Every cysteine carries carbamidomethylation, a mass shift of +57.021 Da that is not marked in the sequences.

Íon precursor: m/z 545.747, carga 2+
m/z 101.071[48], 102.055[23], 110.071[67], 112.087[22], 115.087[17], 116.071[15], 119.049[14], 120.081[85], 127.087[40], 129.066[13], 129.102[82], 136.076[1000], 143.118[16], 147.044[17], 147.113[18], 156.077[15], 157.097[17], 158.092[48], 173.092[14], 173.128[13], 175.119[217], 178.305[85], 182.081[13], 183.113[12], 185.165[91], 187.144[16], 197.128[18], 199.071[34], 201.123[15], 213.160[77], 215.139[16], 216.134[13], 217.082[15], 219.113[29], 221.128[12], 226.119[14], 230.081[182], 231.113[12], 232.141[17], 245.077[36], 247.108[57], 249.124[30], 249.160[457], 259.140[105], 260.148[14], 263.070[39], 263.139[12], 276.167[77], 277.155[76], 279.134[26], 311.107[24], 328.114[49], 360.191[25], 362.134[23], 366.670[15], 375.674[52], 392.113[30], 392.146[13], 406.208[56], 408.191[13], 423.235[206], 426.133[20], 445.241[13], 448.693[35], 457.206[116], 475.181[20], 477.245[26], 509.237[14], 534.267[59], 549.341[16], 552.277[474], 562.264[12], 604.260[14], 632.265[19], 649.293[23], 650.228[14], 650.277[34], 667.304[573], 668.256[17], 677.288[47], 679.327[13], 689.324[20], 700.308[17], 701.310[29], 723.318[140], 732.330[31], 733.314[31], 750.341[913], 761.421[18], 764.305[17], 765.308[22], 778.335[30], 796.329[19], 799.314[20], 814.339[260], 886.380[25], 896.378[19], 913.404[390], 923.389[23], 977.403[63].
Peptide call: LYM[Oxidation]DEFTR 99%
Formula: C48H71N11O16S
Precursor neutral mass: 1089.479 Da
Peptide ends: one end was not made by the enzyme
Explained peaks: y1 = 175.119, y2 = 276.167, y3 = 423.235, y4 = 552.277, y5 = 667.304, y6 = 814.339, y7 = 977.403, b2 = 277.155, b5 = 668.256, y1-NH3 = 158.092, y3-NH3 = 406.208, y4-H2O = 534.267, y5-H2O = 649.293, y5-NH3 = 650.277, y6-CH4SO = 750.341, y6-H2O = 796.329, y7-CH4SO = 913.404, b3-CH4SO = 360.191, b5-CH4SO = 604.260, a2 = 249.160, internal DE-CO = 217.082, internal FT-CO = 221.128, internal FT-H2O = 231.113, internal DE = 245.077, internal FT = 249.124, internal M[Oxidation]D = 263.070, internal YM[Oxidation] = 311.107, internal M[Oxidation]DE = 392.113, internal DEF = 392.146, internal YM[Oxidation]D = 426.133, Imm-E = 102.055, Imm-R-NH3 = 112.087, Imm-F = 120.081, Imm-Y = 136.076

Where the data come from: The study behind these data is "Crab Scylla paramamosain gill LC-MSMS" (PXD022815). The biological material was derived from Scylla paramamosain. Cleavage enzyme: trypsin. Instrument: Orbitrap Fusion Lumos, HCD.